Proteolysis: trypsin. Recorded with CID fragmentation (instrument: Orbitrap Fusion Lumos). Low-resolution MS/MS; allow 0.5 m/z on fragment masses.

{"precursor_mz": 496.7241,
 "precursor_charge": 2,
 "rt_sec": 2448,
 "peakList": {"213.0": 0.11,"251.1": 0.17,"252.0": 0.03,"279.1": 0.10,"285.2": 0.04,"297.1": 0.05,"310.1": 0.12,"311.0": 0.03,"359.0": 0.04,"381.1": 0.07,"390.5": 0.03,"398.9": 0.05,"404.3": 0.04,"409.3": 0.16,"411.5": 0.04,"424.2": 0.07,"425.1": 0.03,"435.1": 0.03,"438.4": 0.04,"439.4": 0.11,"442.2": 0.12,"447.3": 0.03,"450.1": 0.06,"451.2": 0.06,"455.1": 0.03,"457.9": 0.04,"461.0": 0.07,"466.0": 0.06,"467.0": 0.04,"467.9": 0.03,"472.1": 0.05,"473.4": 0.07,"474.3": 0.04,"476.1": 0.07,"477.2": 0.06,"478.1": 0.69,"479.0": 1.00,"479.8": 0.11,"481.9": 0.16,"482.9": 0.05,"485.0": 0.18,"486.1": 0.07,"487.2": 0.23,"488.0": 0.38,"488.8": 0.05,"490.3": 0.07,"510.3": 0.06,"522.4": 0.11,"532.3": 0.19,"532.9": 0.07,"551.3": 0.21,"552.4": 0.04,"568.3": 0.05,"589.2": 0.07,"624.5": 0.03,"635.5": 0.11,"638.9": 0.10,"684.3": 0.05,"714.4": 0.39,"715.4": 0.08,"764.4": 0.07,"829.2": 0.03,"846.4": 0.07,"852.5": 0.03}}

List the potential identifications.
{"DYM(diox)FSGLK": 0.90}

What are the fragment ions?
251.1 (a2+) | 279.1 (b2+) | 404.3 (y4+) | 439.4 (y7++) | 442.2 (b3+) | 488.0 (parent-H2O++) | 551.3 (y5+) | 552.4 (y5+ iso1) | 589.2 (b4+) | 714.4 (y6+) | 715.4 (y6+ iso1) | 846.4 (b7+)

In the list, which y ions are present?
y4, y5, y6 and y7.

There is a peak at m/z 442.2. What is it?
That peak, m/z 442.2, is b3+: the first 3 residues (DYM), charge 1+.